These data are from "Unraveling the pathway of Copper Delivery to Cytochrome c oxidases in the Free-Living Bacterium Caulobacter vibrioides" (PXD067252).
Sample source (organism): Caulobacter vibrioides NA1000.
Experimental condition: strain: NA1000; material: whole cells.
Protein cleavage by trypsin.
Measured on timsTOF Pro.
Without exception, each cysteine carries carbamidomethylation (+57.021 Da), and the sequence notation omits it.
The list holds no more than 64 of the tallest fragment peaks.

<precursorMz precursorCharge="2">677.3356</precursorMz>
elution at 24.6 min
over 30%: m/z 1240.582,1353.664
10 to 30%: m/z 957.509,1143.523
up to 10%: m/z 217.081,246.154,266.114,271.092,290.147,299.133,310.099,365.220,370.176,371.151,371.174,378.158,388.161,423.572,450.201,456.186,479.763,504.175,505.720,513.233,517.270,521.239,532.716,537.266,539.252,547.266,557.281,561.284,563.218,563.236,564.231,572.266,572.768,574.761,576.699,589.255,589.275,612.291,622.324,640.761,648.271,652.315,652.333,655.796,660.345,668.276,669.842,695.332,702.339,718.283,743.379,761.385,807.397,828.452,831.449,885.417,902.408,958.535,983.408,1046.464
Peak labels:
290.147  y2
589.255  y5
702.339  y6
902.408  y8
1046.464  y10
1143.523  y11
572.266  y11++
1240.582  y12
365.220  b4
652.333  b7
612.291  y12-NH3++
1353.664  prec
217.081  int(SE)
572.768  y11++ isotope
Top candidate: IPPGSEALPSDDR, probability 99%
Mods: none
Chemical formula: C57H92N16O22
Monoisotopic mass: 1352.6572 Da
Mass error: -0.4 ppm
Matched intensity: 64%
Cleavages seen: 8 of 12
Organism: Caulobacter vibrioides
Residues whose order the peaks leave open: E6-A7, P9-D11, D12-R13